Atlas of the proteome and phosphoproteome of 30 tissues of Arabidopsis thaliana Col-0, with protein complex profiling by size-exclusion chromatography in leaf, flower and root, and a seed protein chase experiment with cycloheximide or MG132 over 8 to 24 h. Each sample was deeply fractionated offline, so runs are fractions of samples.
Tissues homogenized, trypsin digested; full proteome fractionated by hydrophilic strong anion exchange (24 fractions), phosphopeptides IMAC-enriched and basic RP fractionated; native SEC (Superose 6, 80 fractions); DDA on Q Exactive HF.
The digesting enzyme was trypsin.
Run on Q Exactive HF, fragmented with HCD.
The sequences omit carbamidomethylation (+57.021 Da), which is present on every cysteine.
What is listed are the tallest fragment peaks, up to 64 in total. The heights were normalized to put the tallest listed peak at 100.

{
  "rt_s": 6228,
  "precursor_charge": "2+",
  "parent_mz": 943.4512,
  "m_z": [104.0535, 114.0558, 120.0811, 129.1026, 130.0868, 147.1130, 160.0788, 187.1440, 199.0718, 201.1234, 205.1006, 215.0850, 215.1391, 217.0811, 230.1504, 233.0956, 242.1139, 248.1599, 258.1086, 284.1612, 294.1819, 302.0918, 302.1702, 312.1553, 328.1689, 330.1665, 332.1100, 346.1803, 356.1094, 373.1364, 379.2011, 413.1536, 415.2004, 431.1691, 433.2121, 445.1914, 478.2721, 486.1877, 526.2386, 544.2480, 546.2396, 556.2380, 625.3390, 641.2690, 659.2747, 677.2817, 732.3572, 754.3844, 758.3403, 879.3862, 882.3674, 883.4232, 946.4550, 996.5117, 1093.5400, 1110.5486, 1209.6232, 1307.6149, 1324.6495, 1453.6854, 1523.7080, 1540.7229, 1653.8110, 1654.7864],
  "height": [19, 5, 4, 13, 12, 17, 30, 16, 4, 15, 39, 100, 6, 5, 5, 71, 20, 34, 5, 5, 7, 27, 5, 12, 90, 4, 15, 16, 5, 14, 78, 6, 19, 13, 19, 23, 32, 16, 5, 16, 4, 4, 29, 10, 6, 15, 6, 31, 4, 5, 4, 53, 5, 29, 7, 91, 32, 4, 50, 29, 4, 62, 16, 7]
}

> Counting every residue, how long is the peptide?
16 residues long.

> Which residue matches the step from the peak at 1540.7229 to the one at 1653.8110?
Gap 113.0881: leucine or isoleucine (L/I), residue mass 113.0841.

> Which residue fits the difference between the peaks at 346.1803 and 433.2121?
Gap 87.0318: serine (S), residue mass 87.0320.

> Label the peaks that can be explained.
147.1130 (y(1) +K); 248.1599 (y(2) +T); 379.2011 (y(3) +M); 478.2721 (y(4) +V); 625.3390 (y(5) +F); 754.3844 (y(6) +E); 883.4232 (y(7) +E); 996.5117 (y(8) +L); 1110.5486 (y(9) +N); 1209.6232 (y(10) +V); 1324.6495 (y(11) +D); 1453.6854 (y(12) +E); 1540.7229 (y(13) +S); 1653.8110 (y(14) +L); 233.0956 (b(2) +MT); 346.1803 (b(3) +L); 433.2121 (b(4) +S); 677.2817 (b(6) +ED); 129.1026 (y(1)-H2O); 130.0868 (y(1)-NH3); 230.1504 (y(2)-H2O); 1307.6149 (y(11)-NH3); 1523.7080 (y(13)-NH3); 215.0850 (b(2)-H2O); 328.1689 (b(3)-H2O); 415.2004 (b(4)-H2O); 544.2480 (b(5)-H2O); 659.2747 (b(6)-H2O); 758.3403 (b(7)-H2O); 205.1006 (a(2)); 187.1440 (internal TL-CO); 199.0718 (internal SE-H2O); 201.1234 (internal LS); 215.1391 (internal TL); 217.0811 (internal SE); 284.1612 (internal TLS-H2O); 302.1702 (internal TLS); 312.1553 (internal LSE-H2O); 330.1665 (internal LSE); 332.1100 (internal SED); 445.1914 (internal LSED); 104.0535 (M immonium); 120.0811 (F immonium)

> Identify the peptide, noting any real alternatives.
MTLSEDVNLEEFVMTK [confident, 99%]

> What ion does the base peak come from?
Ion: b(2)-H2O. m/z: 215.0850. Corresponds to the first 2 residues (MT), charge 1+ after loss of water.

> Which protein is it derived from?
26S proteasome regulatory subunit 4 homolog A (RPT2A, Q9SZD4), residues 375 to 390.

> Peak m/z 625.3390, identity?
The peak at m/z 625.3390 is y(5): the last 5 residues (FVMTK), charge 1+.